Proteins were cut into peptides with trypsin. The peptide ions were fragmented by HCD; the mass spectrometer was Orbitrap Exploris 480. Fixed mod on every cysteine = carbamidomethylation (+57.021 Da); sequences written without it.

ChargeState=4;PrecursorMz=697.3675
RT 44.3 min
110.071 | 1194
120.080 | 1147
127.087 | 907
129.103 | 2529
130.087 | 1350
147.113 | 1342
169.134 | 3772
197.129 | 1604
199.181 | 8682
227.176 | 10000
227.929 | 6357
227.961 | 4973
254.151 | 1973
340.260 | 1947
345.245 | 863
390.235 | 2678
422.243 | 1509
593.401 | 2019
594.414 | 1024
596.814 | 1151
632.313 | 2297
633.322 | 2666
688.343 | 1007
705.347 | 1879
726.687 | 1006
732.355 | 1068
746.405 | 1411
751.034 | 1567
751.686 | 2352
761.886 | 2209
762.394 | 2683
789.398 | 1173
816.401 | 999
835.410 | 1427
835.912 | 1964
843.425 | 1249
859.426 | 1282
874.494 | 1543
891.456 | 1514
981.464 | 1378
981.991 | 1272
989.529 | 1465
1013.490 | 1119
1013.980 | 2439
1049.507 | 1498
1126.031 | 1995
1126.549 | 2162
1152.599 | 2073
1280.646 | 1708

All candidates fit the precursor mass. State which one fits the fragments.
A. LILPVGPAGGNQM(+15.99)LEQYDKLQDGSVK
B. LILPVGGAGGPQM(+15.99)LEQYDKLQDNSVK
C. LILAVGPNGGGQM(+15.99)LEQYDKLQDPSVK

Chosen: A (LILPVGPAGGNQM(+15.99)LEQYDKLQDGSVK). In terms of matched b and y ions, the counts are 18 for A, 8 for B and 7 for C.

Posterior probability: 99%
What each peak is:
ion	m/z
y1-H2O	129.103
y1-NH3	130.087
y1	147.113
int. PV-CO	169.134
int. PV	197.129
a2	199.181
b2	227.176
int. PVG	254.151
b3	340.260
y4	390.235
int. PVGPA	422.243
b6	593.401
y11-NH3^2	632.313
y6	633.322
y12^2	705.347
y7	746.405
y21^3	751.034
y13^2	761.886
y23^3	816.401
y14^2	835.410
y14^2 13C	835.912
y8	874.494
y9	989.529
y18^2	1013.490
y21^2	1126.031
y10	1152.599
y11	1280.646